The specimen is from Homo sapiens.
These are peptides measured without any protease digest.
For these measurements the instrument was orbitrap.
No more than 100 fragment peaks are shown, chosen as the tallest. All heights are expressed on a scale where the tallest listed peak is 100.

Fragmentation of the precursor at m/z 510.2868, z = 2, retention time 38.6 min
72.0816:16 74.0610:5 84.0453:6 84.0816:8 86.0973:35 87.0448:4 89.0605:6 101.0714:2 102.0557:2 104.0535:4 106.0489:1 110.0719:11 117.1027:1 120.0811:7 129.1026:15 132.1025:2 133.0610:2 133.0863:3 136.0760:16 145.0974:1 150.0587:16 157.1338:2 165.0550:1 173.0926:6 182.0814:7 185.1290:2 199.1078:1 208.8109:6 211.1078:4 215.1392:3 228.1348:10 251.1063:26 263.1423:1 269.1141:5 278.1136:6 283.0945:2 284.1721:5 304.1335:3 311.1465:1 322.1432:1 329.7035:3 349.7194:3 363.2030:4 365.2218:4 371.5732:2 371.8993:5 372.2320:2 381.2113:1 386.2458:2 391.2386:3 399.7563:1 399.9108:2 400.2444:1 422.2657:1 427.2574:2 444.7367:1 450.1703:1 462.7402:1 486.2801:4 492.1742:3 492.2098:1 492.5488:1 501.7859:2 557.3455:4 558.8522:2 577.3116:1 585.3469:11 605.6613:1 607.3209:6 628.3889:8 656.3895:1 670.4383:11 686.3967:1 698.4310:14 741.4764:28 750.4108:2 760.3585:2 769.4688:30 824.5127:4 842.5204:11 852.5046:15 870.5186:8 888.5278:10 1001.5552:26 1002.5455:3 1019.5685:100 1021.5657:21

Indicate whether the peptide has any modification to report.
Nope.

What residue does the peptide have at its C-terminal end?
Methionine (M).

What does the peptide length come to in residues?
Peptide length = 9 residues.

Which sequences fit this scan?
{"SRNKVLATM": "99%"}

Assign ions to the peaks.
{"y1": 150.0587, "y2": 251.1063, "y3": 322.1432, "b4": 486.2801, "b5": 585.3469, "b6": 698.4310, "b6^2": 349.7194, "b7": 769.4688, "b8": 870.5186, "y3-H2O": 304.1335, "b5-H2O^2": 284.1721, "b8-H2O": 852.5046, "a6": 670.4383, "a7": 741.4764, "a8": 842.5204, "p": 1019.5685, "immonium V": 72.0816, "immonium T": 74.0610, "immonium K-NH3": 84.0816, "immonium L/I": 86.0973, "immonium M": 104.0535}

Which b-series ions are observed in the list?
b4, b5, b6, b7 and b8.

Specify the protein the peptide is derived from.
Alpha-catulin (CTNNAL1, Q9UBT7), residues 170 to 178.